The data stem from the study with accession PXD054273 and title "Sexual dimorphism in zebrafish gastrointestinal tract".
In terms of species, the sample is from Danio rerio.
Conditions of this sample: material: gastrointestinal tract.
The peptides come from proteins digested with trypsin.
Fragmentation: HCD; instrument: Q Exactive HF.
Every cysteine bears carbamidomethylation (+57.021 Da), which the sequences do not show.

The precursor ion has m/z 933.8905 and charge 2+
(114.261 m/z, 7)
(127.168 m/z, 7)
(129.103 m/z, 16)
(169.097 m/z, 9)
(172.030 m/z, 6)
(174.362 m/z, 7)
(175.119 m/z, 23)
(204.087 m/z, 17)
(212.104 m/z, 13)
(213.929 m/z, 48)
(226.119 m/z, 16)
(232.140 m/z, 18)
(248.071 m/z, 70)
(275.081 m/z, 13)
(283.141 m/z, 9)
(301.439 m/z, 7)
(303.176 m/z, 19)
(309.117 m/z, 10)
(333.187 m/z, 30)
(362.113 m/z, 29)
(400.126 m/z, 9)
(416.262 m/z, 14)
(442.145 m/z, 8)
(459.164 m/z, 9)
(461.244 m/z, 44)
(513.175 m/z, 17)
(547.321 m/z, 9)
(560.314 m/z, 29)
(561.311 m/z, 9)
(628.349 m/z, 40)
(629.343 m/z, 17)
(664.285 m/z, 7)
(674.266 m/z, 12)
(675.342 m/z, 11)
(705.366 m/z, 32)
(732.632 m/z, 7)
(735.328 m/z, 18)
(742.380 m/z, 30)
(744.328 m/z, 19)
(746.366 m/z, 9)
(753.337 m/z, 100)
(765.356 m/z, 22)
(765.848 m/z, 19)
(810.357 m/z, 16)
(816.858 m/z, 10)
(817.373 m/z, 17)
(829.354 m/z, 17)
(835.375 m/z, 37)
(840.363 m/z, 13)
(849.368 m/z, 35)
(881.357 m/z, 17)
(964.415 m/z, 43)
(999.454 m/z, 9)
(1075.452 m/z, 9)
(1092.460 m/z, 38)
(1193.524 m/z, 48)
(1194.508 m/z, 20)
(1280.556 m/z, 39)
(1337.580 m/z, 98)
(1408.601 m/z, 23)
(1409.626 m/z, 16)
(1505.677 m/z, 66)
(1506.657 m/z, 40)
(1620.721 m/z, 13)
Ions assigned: 175.119 (y1+ +R); 232.140 (y2+ +G); 333.187 (y3+ +T); 461.244 (y4+ +Q); 560.314 (y5+ +V); 675.342 (y6+ +D); 835.375 (y7+ +C); 964.415 (y8+ +E); 1092.460 (y9+ +Q); 1193.524 (y10+ +T); 1280.556 (y11+ +S); 1337.580 (y12+ +G); 1408.601 (y13+ +A); 1505.677 (y14+ +P); 753.337 (y14++); 810.357 (y15++ +N); 248.071 (b2+ +SC); 362.113 (b3+ +N); 459.164 (b4+ +P); 674.266 (b7+ +AGS); 817.373 (y7-H2O+); 1075.452 (y9-NH3+); 744.328 (y14-H2O++); 881.357 (y16-H2O++); 442.145 (b4-NH3+); 513.175 (b5-NH3+); 169.097 (int PA); 212.104 (int NP); 226.119 (int PAG); 275.081 (int CN); 283.141 (int NPA)
Likeliest peptide: SCNPAGSTQECDVQTGR (prob. 99%)
Modifications: only the fixed ones
Precursor mass error: +1.7 ppm
Cleavages seen: 15 of 16
Protein: Laminin subunit gamma-1 (lamc1, Q1LVF0)
Organism: Danio rerio
Measured neutral mass: 1865.766 Da
Specificity: one end was not made by the enzyme
Residues whose order the peaks leave open: S1-C2